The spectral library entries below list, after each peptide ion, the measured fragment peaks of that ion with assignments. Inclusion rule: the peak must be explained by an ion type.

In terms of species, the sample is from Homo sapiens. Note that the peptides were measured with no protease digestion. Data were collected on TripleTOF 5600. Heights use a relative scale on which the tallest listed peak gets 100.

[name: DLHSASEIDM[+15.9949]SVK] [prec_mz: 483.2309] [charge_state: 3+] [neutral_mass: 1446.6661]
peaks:
mz=837.392 i=18 id=y7
mz=740.324 i=100 id=b7
mz=722.308 i=24 id=b7-H2O
mz=708.364 i=51 id=y6
mz=644.361 i=13 id=y6-CH4SO
mz=611.271 i=13 id=b6
mz=595.277 i=82 id=y5
mz=593.283 i=16 id=b6-H2O
mz=531.277 i=67 id=y5-CH4SO
mz=524.250 i=16 id=b5
mz=506.232 i=22 id=b5-H2O
mz=496.247 i=12 id=a5
mz=480.250 i=22 id=y4
mz=477.216 i=16 id=precursor-H2O+++
mz=366.176 i=48 id=b3
mz=354.686 i=21 id=y6++
mz=246.175 i=14 id=y2
Assignment confidence: near certain, 99%

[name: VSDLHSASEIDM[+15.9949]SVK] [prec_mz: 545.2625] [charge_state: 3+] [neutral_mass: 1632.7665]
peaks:
mz=1534.674 i=52 id=y14
mz=1516.640 i=15 id=y14-H2O
mz=1447.638 i=20 id=y13
mz=1082.505 i=41 id=y10
mz=1018.500 i=23 id=y10-CH4SO
mz=995.471 i=26 id=y9
mz=926.409 i=13 id=b9
mz=924.438 i=22 id=y8
mz=908.384 i=13 id=b9-H2O
mz=767.860 i=100 id=y14++
mz=724.331 i=20 id=y13++
mz=710.339 i=17 id=b7
mz=708.357 i=24 id=y6
mz=690.344 i=16 id=y6-H2O
mz=610.299 i=16 id=y11++
mz=601.284 i=15 id=y11-H2O++
mz=595.278 i=20 id=y5
mz=480.253 i=15 id=y4
mz=453.202 i=15 id=int. SDLH
Assignment confidence: near certain, 99%

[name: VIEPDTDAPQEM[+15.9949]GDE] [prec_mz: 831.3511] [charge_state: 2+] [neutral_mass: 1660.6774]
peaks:
mz=1320.488 i=18 id=y12
mz=1302.491 i=18 id=y12-H2O
mz=892.338 i=22 id=y8
mz=841.390 i=38 id=b8
mz=823.394 i=18 id=b8-H2O
mz=821.299 i=100 id=y7
mz=803.286 i=22 id=y7-H2O
mz=770.349 i=17 id=b7
mz=757.300 i=28 id=y7-CH4SO
mz=674.245 i=26 id=int. PQEM[+15.9949]GD
mz=596.192 i=21 id=y5
mz=502.198 i=20 id=int. PQEM[+15.9949]
mz=500.193 i=20 id=int. PDTDA
mz=467.149 i=38 id=y4
mz=449.133 i=38 id=y4-H2O
mz=429.162 i=90 id=int. PDTD
mz=355.160 i=17 id=int. PQE
mz=342.201 i=19 id=b3
mz=320.107 i=19 id=y3
mz=320.087 i=23 id=int. M[+15.9949]GD
mz=314.136 i=27 id=int. PDT
mz=296.127 i=20 id=int. PDT-H2O
mz=263.086 i=19 id=y2
mz=213.157 i=84 id=b2
mz=185.163 i=67 id=a2
mz=148.061 i=31 id=y1
Assignment confidence: near certain, 99%

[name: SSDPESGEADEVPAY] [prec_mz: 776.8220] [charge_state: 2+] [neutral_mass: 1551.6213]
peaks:
mz=1203.480 i=100 id=b12
mz=1185.459 i=31 id=b12-H2O
mz=1104.426 i=40 id=b11
mz=957.353 i=6 id=b10-H2O
mz=860.331 i=22 id=b9
mz=789.285 i=15 id=b8
mz=764.346 i=9 id=y7
mz=449.237 i=11 id=y4
mz=387.157 i=8 id=b4
mz=350.168 i=83 id=y3
mz=290.094 i=6 id=b3
mz=253.122 i=13 id=y2
Assignment confidence: near certain, 99%

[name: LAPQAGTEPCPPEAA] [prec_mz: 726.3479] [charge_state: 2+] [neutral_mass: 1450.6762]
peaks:
mz=1291.600 i=8 id=b13
mz=1273.576 i=5 id=b13-H2O
mz=1267.594 i=5 id=y13
mz=971.445 i=9 id=y10
mz=968.455 i=45 id=b10
mz=953.417 i=4 id=y10-H2O
mz=813.343 i=21 id=y8
mz=768.385 i=14 id=b8
mz=750.376 i=8 id=b8-H2O
mz=684.306 i=20 id=y7
mz=639.351 i=18 id=b7
mz=621.333 i=15 id=b7-H2O
mz=584.270 i=28 id=int. PQAGTE
mz=538.289 i=11 id=b6
mz=484.242 i=100 id=y5
mz=455.232 i=9 id=int. PQAGT
mz=410.241 i=4 id=b4
mz=395.195 i=21 id=int. PPEA
mz=387.186 i=10 id=y4
mz=354.181 i=5 id=int. PQAG
mz=324.153 i=23 id=int. PPE
mz=227.107 i=14 id=int. EP
Assignment confidence: near certain, 99%